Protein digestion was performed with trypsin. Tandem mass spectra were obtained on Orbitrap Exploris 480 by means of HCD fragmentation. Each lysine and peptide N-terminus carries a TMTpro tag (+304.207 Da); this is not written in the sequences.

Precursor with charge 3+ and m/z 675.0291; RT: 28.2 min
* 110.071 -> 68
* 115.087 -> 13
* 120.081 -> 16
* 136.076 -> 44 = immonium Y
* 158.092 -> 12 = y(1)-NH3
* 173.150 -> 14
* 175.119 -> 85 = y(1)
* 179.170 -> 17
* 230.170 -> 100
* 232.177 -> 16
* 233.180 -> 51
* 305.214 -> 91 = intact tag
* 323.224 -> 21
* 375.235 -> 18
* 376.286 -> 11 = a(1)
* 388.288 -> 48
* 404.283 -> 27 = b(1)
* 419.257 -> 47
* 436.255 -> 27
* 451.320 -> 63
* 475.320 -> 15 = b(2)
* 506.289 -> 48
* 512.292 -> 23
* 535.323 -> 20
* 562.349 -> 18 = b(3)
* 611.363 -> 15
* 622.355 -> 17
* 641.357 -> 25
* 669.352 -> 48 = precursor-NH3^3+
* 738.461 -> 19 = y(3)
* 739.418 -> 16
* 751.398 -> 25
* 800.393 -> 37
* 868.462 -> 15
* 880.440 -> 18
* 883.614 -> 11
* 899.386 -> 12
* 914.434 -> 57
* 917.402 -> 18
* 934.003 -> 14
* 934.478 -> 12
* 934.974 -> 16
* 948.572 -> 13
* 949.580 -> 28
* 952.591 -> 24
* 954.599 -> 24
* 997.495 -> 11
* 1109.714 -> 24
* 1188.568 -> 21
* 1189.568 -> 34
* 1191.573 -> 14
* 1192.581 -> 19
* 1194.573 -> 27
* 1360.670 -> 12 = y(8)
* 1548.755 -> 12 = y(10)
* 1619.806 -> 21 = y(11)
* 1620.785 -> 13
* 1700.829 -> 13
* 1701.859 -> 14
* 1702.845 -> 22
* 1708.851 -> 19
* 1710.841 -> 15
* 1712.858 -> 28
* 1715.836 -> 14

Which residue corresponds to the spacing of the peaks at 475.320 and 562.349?
The two peaks differ by 87.029; this matches serine (S), residue mass 87.032.

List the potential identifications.
VASTSQEYDKMR
Probability: 0.99

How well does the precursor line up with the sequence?
Against the calculated m/z of 675.0307, the error is -2.3 ppm.

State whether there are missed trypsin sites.
After K10; 1 in total.

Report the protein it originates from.
Cyclin-G-associated kinase (GAK, O14976), residues 608 to 619.

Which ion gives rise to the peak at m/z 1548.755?
m/z: 1548.755 | Ion: y(10) | Description: the last 10 residues (STSQEYDKMR), charge 1+